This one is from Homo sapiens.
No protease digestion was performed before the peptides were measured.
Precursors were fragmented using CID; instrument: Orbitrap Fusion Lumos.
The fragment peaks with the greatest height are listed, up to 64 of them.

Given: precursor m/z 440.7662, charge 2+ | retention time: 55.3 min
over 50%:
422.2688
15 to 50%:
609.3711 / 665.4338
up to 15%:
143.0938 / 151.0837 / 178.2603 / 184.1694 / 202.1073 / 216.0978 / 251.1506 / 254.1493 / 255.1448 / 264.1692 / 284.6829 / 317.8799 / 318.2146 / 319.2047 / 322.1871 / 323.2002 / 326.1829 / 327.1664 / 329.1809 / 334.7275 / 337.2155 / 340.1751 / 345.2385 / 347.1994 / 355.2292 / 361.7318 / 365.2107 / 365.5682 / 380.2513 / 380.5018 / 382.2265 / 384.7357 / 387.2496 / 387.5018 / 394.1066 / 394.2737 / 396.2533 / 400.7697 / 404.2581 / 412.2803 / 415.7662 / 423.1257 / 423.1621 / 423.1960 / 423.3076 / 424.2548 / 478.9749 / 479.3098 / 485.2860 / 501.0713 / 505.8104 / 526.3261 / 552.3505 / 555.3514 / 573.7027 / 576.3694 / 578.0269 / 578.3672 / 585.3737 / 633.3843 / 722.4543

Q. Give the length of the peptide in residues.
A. A total of 9 residues.

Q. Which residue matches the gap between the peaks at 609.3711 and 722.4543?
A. A residue mass of 113.0841, that of leucine or isoleucine (L/I), matches the observed gap of 113.0832.

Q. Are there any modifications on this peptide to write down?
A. The answer is no.

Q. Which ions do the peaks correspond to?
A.
- y3, 326.18
- y5, 552.35
- y6, 609.37
- y7, 722.45
- y7 2+, 361.73
- b4, 329.18
- b6, 555.35
- b8 2+, 382.23
- b3-H2O, 254.15
- b5-H2O, 424.25

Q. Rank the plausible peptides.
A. GTIGLIHAV
Confidence in the match: 0.85
Next best: SQLLLAHV (confidence 0.05)
Another sequence also explains some of the peaks.

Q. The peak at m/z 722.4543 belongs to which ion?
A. The ion y7 accounts for m/z 722.4543: the last 7 residues (IGLIHAV), charge 1+.